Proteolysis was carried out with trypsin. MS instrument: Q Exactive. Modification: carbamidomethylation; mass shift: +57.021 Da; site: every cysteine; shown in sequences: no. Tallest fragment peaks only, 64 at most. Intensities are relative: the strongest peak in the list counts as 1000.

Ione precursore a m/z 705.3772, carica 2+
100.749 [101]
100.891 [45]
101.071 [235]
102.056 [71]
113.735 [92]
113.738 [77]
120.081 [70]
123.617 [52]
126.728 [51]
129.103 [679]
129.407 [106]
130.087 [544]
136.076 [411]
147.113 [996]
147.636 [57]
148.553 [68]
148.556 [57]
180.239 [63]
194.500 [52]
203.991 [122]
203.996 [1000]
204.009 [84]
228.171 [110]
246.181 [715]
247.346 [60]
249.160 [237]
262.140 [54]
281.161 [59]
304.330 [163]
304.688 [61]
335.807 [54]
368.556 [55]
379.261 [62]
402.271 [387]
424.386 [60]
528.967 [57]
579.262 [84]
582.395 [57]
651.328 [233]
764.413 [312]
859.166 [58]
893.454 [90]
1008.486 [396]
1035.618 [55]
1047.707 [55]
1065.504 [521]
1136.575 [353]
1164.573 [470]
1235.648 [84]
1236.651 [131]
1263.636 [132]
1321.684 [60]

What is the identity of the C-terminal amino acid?
It is lysine (K).

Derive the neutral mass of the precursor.
Neutral mass: 1408.740 Da; formula: (m/z − 1.00728) × 2.

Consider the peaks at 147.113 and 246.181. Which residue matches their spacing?
The step is 99.068; valine (V) has residue mass 99.068 and matches it.

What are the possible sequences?
1. RYSMLIEDGVVK (confidence 99%)

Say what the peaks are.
[(147.113, "y(1)"), (246.181, "y(2)"), (402.271, "y(4)"), (651.328, "b(5)"), (764.413, "b(6)"), (893.454, "b(7)"), (1008.486, "b(8)"), (1065.504, "b(9)"), (1164.573, "b(10)"), (1263.636, "b(11)"), (129.103, "y(1)-H2O"), (130.087, "y(1)-NH3"), (228.171, "y(2)-H2O"), (1136.575, "a(10)"), (1235.648, "a(11)"), (102.056, "imm. E"), (136.076, "imm. Y")]

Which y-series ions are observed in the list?
y1, y2 and y4.

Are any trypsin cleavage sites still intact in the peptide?
1 in total, after R1.